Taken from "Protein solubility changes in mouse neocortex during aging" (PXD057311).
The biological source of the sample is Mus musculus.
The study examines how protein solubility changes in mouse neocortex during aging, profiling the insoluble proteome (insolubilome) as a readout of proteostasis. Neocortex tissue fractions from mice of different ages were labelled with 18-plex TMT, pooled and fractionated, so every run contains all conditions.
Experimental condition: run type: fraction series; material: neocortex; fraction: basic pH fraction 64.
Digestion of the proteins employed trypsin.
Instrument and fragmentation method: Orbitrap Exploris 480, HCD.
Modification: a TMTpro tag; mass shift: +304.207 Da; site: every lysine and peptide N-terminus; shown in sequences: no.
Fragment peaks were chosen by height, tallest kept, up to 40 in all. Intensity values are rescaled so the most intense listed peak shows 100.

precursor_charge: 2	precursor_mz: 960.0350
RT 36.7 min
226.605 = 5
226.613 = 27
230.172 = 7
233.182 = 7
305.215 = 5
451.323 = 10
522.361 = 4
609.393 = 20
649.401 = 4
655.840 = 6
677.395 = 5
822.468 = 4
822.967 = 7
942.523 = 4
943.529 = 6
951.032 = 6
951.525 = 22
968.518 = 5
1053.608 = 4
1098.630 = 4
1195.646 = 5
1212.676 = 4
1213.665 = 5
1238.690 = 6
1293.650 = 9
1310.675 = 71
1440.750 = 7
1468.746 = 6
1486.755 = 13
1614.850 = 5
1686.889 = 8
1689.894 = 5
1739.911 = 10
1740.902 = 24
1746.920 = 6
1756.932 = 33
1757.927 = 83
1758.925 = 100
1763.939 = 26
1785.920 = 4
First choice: SREYQLNDSAK
Match confidence: near certain
Close rivals: none in contention
Mods: only the fixed ones | Theoretical neutral mass: 1918.0405 Da | Cleavages seen: 6 of 10 | Taxon: Mus musculus | Observed mass: 1918.055 Da
Annotation: 305.215: intact tag | 451.323: y1 | 522.361: y2 | 609.393: y3 | 649.401: a3 | 655.840: b8++ | 677.395: b3 | 951.032: prec-H2O++ | 951.525: prec-NH3++ | 968.518: b5 | 1195.646: b7 | 1293.650: b8-NH3 | 1310.675: b8 | 1440.750: a10 | 1468.746: b10